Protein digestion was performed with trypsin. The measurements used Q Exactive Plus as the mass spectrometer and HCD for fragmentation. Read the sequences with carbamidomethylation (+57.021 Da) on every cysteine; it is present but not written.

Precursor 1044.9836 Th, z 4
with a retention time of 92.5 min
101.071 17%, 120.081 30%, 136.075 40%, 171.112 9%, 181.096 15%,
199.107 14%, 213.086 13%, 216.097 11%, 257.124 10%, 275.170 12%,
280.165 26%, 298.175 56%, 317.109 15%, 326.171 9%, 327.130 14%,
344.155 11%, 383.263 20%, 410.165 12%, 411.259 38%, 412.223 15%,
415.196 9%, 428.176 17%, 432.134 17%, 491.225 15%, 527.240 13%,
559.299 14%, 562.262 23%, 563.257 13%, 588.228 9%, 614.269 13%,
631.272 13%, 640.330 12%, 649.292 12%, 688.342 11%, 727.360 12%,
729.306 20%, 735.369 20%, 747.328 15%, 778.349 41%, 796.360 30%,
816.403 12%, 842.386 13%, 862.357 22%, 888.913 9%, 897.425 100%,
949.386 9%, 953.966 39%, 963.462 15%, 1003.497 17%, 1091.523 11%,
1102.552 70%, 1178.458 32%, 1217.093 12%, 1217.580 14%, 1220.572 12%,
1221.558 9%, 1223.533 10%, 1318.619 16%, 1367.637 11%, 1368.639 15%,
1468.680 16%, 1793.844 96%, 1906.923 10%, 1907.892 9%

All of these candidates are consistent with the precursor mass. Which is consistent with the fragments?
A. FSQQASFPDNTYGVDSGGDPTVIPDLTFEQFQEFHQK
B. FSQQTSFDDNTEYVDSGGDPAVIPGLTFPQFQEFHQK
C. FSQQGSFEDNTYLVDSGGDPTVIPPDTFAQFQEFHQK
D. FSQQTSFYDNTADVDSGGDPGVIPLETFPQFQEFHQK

A
Tally of matched b and y ions: 24 for A, 9 for B, 10 for C and 9 for D.

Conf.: confident, 99%
Identified fragments:
mz,ion
897.425,y14++
1793.844,y14
1102.552,y18++
298.175,int. PTV
778.349,b7-H2O
136.075,imm(Y)
953.966,y15++
411.259,int. PTVI
120.081,imm(F)
796.360,b7
280.165,int. PTV-H2O
562.262,b5
735.369,y18+++
428.176,int. PDNT
101.071,imm(Q)
1003.497,y16++
1468.680,y11
412.223,y3
317.109,int. DSGG
181.096,int. PT-H2O
963.462,y7
491.225,b4
1368.639,y10 13C
327.130,int. PDN
559.299,y4
199.107,int. PT
631.272,b6-H2O
213.086,int. PD
649.292,b6
1217.093,y21++
275.170,y2
816.403,y6
1220.572,y9
344.155,int. SQQ
216.097,int. SQ
1367.637,y10
688.342,y5
1091.523,y8
257.124,int. QQ
1223.533,b11
1906.923,y15
171.112,int. PT-CO
888.913,y14-NH3++
415.196,int. SQQA
1907.892,y34++
326.171,int. IPD